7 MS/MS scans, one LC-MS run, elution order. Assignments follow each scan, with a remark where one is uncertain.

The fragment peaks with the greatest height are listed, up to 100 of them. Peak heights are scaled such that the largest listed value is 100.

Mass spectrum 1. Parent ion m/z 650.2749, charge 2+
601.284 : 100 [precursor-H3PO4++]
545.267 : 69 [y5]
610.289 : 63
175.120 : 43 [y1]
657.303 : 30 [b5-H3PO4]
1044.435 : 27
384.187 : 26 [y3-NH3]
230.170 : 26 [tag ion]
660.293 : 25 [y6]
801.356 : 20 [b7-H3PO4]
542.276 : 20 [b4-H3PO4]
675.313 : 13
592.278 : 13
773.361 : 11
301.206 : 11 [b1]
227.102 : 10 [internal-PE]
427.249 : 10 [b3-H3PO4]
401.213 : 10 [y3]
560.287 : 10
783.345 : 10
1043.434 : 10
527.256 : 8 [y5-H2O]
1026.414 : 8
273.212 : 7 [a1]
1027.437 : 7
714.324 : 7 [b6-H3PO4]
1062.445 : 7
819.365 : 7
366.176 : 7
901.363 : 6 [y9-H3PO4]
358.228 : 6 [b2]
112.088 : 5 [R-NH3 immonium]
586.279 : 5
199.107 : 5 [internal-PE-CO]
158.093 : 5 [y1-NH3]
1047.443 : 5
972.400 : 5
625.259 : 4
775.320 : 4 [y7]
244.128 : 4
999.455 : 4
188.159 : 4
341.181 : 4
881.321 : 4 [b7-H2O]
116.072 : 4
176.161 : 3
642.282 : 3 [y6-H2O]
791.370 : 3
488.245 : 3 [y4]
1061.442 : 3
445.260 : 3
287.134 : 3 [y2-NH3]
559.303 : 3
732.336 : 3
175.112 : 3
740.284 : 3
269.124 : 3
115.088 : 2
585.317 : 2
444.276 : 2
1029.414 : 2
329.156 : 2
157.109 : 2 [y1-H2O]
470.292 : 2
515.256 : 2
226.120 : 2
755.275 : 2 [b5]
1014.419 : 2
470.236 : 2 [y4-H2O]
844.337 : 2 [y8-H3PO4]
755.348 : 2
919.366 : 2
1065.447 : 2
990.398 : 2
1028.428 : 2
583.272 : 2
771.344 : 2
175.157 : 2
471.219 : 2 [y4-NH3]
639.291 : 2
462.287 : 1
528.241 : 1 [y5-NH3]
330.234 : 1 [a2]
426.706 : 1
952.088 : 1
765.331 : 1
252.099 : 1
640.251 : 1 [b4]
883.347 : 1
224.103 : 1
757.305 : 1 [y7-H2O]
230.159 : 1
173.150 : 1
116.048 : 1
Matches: {"[+229.1629]-AGS[+79.9663]DDGSPER": 0.99}
Mass error: +0.7 ppm

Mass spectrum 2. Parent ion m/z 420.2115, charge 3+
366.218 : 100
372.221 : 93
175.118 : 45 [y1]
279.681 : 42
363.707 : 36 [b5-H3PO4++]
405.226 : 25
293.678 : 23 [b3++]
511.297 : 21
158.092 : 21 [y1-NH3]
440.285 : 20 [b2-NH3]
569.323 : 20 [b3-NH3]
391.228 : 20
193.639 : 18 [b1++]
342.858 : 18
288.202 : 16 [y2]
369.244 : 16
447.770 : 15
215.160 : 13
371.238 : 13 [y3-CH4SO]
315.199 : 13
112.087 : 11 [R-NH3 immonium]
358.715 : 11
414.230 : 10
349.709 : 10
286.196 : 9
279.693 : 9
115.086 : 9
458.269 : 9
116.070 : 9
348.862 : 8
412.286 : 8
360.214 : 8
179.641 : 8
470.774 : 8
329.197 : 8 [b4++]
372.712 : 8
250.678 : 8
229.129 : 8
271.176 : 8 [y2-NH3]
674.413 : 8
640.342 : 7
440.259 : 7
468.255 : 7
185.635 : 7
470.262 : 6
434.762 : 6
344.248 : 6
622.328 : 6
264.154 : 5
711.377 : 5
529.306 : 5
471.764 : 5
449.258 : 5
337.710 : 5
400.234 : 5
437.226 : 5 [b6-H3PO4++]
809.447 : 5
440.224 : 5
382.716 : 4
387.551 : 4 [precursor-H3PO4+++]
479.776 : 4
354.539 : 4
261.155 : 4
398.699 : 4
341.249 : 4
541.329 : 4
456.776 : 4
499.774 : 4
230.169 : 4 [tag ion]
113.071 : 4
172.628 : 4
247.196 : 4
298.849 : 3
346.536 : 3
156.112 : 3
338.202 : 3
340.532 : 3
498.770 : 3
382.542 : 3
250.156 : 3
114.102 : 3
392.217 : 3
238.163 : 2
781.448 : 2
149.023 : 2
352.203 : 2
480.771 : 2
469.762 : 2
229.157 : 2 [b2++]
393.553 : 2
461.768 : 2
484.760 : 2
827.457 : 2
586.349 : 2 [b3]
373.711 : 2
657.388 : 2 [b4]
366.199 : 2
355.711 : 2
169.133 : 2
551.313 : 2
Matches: {"[+229.1629]-RAEAS[+79.9663]M[+15.9949]LR": 0.99}
Mass error: +1.8 ppm

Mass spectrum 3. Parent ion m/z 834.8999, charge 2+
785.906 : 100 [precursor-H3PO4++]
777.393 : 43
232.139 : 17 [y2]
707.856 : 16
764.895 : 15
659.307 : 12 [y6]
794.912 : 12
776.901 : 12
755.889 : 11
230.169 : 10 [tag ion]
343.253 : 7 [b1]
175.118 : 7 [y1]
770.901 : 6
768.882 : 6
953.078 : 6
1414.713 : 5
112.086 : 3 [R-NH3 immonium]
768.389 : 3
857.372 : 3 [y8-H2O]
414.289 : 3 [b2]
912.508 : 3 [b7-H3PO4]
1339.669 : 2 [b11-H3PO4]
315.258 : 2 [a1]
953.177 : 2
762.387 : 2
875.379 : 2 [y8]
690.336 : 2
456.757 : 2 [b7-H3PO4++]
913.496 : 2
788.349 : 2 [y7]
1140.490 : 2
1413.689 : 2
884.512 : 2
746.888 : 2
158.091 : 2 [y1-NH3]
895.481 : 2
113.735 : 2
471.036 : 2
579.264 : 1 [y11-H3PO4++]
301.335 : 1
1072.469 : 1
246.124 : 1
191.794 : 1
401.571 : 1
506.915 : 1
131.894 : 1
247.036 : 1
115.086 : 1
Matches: {"[+229.1629]-LAS[+79.9663]GRSEPNSEGR": 0.80, "[+229.1629]-LASGRS[+79.9663]EPNSEGR": 0.20}
Same sequence; the site is what is uncertain.

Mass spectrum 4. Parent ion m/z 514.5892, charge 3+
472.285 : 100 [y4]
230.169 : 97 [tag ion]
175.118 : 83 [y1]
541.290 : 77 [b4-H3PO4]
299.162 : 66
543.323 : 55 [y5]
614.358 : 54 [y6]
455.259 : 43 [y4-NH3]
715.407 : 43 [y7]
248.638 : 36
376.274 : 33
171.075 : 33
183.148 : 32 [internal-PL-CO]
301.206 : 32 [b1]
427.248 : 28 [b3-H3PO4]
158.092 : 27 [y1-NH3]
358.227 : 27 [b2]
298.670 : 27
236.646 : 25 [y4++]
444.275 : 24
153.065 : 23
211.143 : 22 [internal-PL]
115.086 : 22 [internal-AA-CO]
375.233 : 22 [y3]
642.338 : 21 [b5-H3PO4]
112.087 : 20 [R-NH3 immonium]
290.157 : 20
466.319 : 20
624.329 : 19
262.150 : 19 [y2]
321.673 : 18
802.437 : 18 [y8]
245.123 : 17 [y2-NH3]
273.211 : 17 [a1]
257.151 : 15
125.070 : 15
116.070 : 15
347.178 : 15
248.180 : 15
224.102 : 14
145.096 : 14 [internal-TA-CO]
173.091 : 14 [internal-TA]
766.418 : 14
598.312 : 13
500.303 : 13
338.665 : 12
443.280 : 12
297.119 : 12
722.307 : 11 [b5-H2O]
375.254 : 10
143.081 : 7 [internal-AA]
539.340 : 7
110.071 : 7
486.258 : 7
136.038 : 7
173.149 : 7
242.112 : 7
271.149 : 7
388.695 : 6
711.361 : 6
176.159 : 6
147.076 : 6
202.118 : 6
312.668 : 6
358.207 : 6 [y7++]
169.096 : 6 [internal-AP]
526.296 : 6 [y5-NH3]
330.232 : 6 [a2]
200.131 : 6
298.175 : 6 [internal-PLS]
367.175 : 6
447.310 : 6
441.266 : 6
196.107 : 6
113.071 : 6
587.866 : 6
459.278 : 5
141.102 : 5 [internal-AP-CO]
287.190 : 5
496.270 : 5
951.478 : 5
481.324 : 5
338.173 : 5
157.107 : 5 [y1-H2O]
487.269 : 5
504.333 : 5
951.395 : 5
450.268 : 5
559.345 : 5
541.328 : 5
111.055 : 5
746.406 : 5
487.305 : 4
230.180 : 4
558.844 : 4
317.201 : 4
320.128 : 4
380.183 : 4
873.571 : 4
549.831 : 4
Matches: {"[+229.1629]-AGS[+79.9663]NTSTAAPLSR": 0.99}
Mass error: +0.5 ppm

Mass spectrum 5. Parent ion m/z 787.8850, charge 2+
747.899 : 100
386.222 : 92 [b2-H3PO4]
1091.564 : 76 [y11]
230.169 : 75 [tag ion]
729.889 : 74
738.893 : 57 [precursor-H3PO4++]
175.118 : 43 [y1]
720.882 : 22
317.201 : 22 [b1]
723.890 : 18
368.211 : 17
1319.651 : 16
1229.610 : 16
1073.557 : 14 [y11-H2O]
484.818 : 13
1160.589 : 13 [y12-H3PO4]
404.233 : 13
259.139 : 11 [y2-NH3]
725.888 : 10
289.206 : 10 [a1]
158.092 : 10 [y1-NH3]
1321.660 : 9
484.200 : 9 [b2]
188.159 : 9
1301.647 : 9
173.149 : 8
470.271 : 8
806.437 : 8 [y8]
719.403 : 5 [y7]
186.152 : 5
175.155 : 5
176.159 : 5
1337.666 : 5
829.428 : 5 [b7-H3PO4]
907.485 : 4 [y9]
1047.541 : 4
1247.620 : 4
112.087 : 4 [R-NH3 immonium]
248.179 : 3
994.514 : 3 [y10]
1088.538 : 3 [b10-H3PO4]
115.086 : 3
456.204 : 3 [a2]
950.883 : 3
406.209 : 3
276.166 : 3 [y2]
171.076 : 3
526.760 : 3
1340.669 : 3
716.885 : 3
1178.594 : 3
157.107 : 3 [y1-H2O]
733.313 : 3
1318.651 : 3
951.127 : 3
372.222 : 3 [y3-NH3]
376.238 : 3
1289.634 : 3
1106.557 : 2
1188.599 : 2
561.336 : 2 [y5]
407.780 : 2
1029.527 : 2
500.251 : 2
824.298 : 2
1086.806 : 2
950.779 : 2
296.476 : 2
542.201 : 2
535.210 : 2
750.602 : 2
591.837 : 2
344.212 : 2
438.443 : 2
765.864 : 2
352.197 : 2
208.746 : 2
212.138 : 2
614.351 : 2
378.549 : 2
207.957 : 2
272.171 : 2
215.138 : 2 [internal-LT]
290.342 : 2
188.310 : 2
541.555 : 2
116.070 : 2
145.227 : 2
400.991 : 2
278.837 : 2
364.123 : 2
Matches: {"[+229.1629]-SS[+79.9663]PSTSASTALTR": 0.98}
Mass error: +0.2 ppm

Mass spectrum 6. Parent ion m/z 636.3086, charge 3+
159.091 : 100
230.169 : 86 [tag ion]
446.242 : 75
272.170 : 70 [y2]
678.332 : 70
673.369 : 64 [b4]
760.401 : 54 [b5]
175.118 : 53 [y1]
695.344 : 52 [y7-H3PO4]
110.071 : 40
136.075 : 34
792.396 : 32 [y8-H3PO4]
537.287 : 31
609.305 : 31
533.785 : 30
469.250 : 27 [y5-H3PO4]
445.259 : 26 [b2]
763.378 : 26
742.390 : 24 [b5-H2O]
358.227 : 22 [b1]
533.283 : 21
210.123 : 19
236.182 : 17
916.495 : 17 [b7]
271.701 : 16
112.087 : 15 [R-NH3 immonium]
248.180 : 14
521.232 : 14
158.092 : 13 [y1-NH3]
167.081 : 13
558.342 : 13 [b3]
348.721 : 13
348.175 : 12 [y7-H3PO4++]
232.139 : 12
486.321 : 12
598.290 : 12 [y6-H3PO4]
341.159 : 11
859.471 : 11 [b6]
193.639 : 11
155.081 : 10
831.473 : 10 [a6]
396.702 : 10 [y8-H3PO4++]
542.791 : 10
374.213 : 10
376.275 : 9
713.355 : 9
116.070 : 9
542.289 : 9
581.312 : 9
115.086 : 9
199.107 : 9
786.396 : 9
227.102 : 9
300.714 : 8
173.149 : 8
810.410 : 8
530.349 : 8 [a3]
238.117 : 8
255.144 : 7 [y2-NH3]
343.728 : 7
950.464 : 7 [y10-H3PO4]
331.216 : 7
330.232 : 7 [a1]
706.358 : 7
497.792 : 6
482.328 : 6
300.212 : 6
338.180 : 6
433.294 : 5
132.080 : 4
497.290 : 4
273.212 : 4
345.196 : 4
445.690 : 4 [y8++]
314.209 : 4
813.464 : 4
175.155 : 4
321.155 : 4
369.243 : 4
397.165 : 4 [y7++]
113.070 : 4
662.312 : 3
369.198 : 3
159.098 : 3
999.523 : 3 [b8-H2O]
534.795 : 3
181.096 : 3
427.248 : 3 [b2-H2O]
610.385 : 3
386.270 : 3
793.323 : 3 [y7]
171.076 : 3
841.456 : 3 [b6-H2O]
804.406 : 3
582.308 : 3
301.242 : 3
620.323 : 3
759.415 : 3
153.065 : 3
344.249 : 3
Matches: {"[+229.1629]-QSIDSVGTPPEAGS[+79.9663]PR": 0.99}
Mass error: +0.2 ppm

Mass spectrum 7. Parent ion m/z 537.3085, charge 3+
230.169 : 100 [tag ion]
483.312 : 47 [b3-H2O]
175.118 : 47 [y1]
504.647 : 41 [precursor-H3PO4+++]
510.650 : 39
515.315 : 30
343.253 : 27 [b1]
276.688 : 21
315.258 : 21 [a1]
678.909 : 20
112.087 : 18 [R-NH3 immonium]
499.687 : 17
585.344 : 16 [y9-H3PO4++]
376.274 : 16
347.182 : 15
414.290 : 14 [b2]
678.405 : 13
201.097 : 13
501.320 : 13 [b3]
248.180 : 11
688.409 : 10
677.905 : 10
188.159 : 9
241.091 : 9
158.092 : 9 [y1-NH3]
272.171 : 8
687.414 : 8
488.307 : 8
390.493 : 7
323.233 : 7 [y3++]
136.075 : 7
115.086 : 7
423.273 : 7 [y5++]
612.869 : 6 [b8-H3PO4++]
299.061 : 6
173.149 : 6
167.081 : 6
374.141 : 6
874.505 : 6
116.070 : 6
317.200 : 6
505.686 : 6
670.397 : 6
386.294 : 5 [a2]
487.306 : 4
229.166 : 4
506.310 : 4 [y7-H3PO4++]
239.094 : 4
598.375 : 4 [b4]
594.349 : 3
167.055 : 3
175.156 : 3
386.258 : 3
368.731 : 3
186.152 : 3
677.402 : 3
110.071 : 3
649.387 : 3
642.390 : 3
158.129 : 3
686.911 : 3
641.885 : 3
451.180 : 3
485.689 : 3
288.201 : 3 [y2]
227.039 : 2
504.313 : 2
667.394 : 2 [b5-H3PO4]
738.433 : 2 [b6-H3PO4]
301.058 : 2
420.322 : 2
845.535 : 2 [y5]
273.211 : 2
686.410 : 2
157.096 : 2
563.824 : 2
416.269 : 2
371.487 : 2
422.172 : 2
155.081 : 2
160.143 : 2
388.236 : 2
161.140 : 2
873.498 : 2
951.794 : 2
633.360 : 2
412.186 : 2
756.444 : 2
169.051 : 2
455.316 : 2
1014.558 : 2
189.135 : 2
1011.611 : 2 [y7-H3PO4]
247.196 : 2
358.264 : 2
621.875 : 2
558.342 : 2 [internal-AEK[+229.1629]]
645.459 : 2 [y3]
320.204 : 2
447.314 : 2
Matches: {"[+229.1629]-LASPS[+79.9663]AEK[+229.1629]LR": 0.80, "[+229.1629]-LAS[+79.9663]PSAEK[+229.1629]LR": 0.20}
Same sequence; the site is what is uncertain.

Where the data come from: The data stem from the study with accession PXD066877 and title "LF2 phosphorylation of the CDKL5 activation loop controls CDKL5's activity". Biological source: Chlamydomonas reinhardtii. Enzymatic digestion was performed using trypsin. These are HCD spectra.